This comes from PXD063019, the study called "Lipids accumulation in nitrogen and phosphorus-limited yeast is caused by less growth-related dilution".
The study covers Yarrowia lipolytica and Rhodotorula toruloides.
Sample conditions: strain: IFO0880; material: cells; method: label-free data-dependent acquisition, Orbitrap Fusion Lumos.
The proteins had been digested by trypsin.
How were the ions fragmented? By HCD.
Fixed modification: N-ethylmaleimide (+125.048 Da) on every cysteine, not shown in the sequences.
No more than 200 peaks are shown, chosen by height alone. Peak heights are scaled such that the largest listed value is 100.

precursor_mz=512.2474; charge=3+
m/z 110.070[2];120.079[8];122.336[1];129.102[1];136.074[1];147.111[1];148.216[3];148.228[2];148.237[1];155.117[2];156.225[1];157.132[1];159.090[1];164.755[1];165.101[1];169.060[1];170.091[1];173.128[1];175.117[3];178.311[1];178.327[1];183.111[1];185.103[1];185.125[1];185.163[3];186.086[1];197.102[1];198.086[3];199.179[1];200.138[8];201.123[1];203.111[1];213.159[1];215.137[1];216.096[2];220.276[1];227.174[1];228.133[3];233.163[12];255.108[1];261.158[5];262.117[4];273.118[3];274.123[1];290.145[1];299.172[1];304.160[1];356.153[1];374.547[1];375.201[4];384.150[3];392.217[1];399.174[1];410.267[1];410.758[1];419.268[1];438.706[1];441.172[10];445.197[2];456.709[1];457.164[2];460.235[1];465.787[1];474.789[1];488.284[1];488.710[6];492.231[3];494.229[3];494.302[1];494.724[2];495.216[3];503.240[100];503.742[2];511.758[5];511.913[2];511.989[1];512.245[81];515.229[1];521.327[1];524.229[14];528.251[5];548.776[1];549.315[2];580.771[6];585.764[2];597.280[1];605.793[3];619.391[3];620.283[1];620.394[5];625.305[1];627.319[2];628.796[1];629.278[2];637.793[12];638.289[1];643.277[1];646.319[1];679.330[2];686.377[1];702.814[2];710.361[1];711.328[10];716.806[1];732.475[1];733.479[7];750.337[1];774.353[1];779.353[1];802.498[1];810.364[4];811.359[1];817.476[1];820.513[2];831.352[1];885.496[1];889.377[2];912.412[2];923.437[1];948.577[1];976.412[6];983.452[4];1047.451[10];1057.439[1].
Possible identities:
* IFNIASDM(ox)VSHER | 99%
Theoretical neutral mass: 1533.7246 Da
Error: -2.7 ppm
Share of listed intensity explained: 46%
Bond coverage: 11 of 12
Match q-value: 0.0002
Measured neutral mass: 1533.720 Da
Assignments:
110.070: imm H
120.079: imm F
175.117: y1
233.163: a2
261.158: b2
299.172: int NIA
304.160: y2
375.201: b3
445.197: y7++
456.709: y8-CH4SO++
488.284: b4
488.710: y8++
492.231: y9-CH4SO++
512.245: p+++
515.229: y9-H2O++
524.229: y9++
528.251: y4
580.771: y10++
605.793: y11-CH4SO++
627.319: y5
629.278: y11-NH3++
637.793: y11++
638.289: y11++ isotope
679.330: y12-CH4SO++
702.814: y12-NH3++
711.328: y12++
774.353: y6
889.377: y7
912.412: y8-CH4SO
976.412: y8
983.452: y9-CH4SO
1047.451: y9